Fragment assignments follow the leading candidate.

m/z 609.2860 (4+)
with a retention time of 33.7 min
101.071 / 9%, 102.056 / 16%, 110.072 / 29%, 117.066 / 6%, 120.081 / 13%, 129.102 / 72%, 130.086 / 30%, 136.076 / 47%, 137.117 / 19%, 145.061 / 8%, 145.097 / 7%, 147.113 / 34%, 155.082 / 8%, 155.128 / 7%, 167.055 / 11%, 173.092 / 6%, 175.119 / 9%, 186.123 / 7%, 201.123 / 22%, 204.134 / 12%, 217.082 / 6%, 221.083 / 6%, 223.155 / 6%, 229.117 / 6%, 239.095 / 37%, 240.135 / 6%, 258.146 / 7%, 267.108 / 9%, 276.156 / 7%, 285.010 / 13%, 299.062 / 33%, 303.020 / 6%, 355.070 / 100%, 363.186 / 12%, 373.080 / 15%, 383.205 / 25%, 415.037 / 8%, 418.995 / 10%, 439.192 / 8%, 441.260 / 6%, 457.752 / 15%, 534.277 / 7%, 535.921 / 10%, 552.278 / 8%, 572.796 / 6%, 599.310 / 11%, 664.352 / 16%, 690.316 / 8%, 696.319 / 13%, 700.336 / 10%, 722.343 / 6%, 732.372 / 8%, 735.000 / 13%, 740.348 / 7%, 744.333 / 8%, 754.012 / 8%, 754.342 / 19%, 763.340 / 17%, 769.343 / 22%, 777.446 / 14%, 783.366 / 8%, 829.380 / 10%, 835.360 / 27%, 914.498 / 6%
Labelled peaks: 147.113 [y1]; 204.134 [y2]; 383.205 [y8++]; 535.921 [y14+++]; 145.061 [b2]; 700.336 [b7]; 829.380 [b8]; 696.319 [b12++]; 835.360 [b14++]; 744.333 [b20+++]; 763.340 [b21+++]; 129.102 [y1-H2O]; 130.086 [y1-NH3]; 186.123 [y2-H2O]; 769.343 [b13-NH3++]; 117.066 [a2]; 441.260 [int GQVR]; 101.071 [imm. Q]; 102.056 [imm. E]; 136.076 [imm. Y]
Peptide: SGGQVRDEYRQDYDAGRGGYGK - fairly high
Matched intensity: 40%
Bond coverage: 7 of 21
Organism: Homo sapiens
Order not shown by the fragments: S1-G2, G3-D7, Y9-D12, Y13-D14, A15-Y20

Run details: The biological source of the sample is Homo sapiens. Sample conditions: material: breast tumour tissue (FFPE) spiked with super-SILAC mix. Protein cleavage by trypsin. Method used for fragmentation: HCD.